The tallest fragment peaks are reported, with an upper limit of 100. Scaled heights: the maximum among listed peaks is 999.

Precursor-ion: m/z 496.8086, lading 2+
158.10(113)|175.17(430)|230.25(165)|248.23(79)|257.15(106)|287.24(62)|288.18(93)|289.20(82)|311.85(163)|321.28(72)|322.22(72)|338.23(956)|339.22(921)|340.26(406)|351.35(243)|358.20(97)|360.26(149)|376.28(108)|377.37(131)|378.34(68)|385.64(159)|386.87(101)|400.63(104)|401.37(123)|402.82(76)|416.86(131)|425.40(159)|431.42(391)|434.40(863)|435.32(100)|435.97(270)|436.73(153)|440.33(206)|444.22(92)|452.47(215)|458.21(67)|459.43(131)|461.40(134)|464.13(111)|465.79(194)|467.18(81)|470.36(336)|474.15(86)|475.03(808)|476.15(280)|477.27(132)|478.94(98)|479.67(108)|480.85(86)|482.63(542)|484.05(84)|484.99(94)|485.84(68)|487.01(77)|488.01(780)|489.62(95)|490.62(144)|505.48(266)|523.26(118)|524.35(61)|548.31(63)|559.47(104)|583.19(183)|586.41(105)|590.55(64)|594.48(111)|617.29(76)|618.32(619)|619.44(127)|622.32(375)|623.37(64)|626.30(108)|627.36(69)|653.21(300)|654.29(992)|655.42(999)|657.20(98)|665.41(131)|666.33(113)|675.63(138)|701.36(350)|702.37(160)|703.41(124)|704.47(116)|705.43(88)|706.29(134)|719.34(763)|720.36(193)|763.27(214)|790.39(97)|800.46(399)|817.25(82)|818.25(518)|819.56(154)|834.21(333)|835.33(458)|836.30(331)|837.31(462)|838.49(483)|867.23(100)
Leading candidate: [+229.1629]-GFAITVR [almost certain]
PTMs: a TMT 6/10/11-plex tag on the N-terminus
Calculated mass: 991.6018 Da
Cleavages seen: 5 of 6
Taxon: Homo sapiens
Observed mass: 991.603 Da
Peak labels:
- 175.17: y1
- 257.15: y2-NH3
- 287.24: b1
- 434.40: b2
- 435.32: b2 M+1
- 488.01: p-H2O++
- 559.47: y5
- 618.32: b4
- 619.44: b4 M+1
- 701.36: b5-H2O
- 702.37: b5-H2O M+1
- 706.29: y6
- 719.34: b5
- 720.36: b5 M+1
- 800.46: b6-H2O
- 818.25: b6

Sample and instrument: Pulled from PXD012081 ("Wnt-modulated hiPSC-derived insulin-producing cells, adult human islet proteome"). Sampled organism(s): Homo sapiens. Experimental condition: run type: fraction series; material: hiPSC-derived pancreatic endocrine cells and adult pancreatic islets (mixed in TMT pool); extract: basic pH reversed-phase peptide fraction. Enzyme used for proteolysis: trypsin. Spectra were recorded on Orbitrap Fusion using CID fragmentation. Expect fragment mass errors of up to 0.5 m/z.